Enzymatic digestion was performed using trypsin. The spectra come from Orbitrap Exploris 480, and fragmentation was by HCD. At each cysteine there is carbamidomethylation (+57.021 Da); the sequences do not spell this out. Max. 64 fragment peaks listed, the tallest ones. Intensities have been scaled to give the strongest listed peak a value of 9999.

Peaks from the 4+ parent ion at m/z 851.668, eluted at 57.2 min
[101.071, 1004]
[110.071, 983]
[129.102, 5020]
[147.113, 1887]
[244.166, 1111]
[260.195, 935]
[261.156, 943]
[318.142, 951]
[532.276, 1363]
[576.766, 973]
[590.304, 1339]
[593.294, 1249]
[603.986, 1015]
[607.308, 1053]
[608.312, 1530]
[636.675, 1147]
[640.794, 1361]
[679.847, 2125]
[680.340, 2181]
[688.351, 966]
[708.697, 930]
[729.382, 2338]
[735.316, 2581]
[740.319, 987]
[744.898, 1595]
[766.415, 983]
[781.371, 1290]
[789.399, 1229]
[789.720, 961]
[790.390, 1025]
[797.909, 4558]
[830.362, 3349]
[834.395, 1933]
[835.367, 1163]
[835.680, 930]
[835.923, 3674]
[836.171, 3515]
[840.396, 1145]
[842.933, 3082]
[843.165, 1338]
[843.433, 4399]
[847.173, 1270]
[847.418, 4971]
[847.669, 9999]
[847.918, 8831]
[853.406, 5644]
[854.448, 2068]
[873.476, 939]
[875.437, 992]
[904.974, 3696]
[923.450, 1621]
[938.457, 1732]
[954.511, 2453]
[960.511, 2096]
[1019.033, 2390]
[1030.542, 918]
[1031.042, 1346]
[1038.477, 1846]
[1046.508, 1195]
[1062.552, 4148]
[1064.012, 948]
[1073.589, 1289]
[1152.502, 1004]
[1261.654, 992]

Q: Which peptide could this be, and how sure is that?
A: KSETFSTAADNQSEVTIHVLQGERPM(+15.99)AAQNK
How sure: firm

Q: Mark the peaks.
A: 101.07 is Imm-Q; 110.07 is Imm-H; 129.10 is y1-18; 147.11 is y1; 261.16 is y2; 532.28 is y14^3+; 576.77 is b11^2+; 593.29 is b5; 636.68 is y17^3+; 640.79 is b12^2+; 679.85 is y12^2+; 708.70 is y19^3+; 729.38 is y13^2+; 740.32 is b14-17^2+; 781.37 is b7; 789.40 is y21^3+; 797.91 is y14^2+; 834.40 is b8-18; 847.17 is precursor-18^4+; 847.42 is precursor-17^4+; 847.67 is precursor-17^4+ M+1; 847.92 is precursor-17^4+ M+2; 854.45 is y15^2+; 904.97 is y16^2+; 923.45 is b9; 954.51 is y17^2+; 1019.03 is y18^2+; 1030.54 is y19-64^2+; 1031.04 is y19-64^2+ M+1; 1038.48 is b10; 1062.55 is y19^2+; 1152.50 is b11

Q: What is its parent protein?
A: Chaperone protein DnaK (dnaK, Q89YW6, Bacteroides thetaiotaomicron), residues 416 to 446 (other genes whose proteins hold it: 2).

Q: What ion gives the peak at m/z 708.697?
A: The ion y19^3+ gives the peak at m/z 708.697; it corresponds to the last 19 residues (SEVTIHVLQGERPMAAQNK), charge 3+.